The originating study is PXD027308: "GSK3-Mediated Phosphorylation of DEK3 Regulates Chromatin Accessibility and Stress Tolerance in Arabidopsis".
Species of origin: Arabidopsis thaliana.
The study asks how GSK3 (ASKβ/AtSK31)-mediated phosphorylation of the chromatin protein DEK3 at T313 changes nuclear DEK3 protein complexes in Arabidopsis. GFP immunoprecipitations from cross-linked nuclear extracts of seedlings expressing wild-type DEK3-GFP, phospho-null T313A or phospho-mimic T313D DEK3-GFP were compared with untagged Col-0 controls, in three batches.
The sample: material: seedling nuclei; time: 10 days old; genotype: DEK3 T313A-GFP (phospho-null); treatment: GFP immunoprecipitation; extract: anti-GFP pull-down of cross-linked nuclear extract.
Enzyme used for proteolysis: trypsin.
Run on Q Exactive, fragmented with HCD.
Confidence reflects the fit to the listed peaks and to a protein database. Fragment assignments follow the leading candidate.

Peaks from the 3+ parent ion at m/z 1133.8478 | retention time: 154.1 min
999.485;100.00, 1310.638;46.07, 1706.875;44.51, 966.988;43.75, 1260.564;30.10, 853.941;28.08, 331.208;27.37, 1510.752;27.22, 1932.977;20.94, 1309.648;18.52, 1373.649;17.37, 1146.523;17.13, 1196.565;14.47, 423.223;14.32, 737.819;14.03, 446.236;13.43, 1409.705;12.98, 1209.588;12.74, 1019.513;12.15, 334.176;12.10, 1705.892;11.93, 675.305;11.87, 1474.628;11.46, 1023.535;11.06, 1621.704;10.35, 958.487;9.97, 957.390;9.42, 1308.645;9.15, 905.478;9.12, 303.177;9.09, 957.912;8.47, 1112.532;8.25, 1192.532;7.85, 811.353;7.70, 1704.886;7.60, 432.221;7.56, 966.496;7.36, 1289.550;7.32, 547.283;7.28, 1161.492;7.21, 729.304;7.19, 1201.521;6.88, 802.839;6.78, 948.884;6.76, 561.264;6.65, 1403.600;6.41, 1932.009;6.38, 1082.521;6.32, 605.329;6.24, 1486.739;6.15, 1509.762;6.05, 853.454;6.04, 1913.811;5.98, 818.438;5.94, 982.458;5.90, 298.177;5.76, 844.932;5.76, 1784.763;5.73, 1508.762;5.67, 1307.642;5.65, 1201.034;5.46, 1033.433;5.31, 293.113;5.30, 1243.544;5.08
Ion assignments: no assignments
Best match: no confident match
Measured neutral mass: 3398.522 Da